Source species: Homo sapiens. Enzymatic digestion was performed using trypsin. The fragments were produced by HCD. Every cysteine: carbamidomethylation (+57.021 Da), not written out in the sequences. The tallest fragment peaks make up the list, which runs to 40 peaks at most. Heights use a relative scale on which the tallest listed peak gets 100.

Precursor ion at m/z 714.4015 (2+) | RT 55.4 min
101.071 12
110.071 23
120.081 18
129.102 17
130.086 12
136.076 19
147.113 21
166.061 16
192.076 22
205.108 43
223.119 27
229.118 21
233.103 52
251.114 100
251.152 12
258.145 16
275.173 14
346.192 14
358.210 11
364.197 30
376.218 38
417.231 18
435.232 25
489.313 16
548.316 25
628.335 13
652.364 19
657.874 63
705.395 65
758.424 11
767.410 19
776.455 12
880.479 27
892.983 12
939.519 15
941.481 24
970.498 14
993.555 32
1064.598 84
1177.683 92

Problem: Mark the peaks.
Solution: [(101.071, "imm Q"), (110.071, "imm H"), (129.102, "y1-H2O"), (130.086, "y1-NH3"), (136.076, "imm Y"), (147.113, "y1"), (223.119, "a2"), (229.118, "internal-ID"), (233.103, "b2-H2O"), (251.114, "b2"), (251.152, "internal-HL"), (258.145, "y2-NH3"), (275.173, "y2"), (346.192, "b3-H2O"), (358.210, "y3-H2O"), (364.197, "b3"), (376.218, "y3"), (417.231, "b4-H2O"), (435.232, "b4"), (548.316, "b5"), (652.364, "y5"), (657.874, "y11(2+)"), (705.395, "p-H2O(2+)"), (758.424, "b7-H2O"), (880.479, "y7"), (993.555, "y8"), (1064.598, "y9"), (1177.683, "y10")]

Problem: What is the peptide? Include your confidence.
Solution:
* (ac)-AHLALIDYLTQK: 99%

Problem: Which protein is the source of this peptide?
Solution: Vam6/Vps39-like protein (VPS39, Q96JC1), residues 412 to 423.